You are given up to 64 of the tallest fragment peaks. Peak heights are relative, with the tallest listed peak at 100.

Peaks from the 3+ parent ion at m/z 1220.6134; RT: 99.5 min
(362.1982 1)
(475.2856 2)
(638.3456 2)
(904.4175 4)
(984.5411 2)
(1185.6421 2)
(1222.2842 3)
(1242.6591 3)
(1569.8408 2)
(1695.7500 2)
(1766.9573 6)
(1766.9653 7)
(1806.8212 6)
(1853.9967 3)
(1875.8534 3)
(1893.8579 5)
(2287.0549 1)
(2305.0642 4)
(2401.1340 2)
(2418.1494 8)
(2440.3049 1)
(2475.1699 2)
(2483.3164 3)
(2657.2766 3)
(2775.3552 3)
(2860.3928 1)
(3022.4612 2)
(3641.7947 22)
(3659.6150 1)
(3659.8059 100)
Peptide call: M[Oxidation]YQAVSSEQHSTNTLLSPVNTIGSLVTFYLGASK (0.90)
Theoretical neutral mass: 3658.8189 Da
Matched intensity: 77%
Bond coverage: 9 of 33
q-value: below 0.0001
Neutral mass: 3658.818 Da
Order not fixed by the main ion series: M1-H10, S11-L16, P18-T21, S24-F28, G31-K34
Labelled peaks: {"prec": 3659.8059, "b22": 2418.1494, "y17": 1766.9653, "b16": 1806.8212, "b17": 1893.8579, "b21": 2305.0642, "y12": 1242.6591, "y18": 1853.9967, "b17-H2O": 1875.8534, "y24": 2483.3164, "b25-H2O": 2657.2766, "b28": 3022.4612, "b22-NH3": 2401.1340, "y6": 638.3456, "y5": 475.2856, "b23": 2475.1699, "y11": 1185.6421, "y4": 362.1982, "b21-H2O": 2287.0549}

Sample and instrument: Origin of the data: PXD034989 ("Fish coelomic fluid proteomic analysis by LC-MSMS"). Whole fluids stacked on NuPAGE gel and in-gel trypsin digested; HPLC fractions digested in solution. nanoLC on Aurora C18 column with 120 min (fluids) or 40 min (fractions) gradient, timsTOF Pro PASEF DDA. The proteins had been digested by trypsin. Instrument | timsTOF Pro.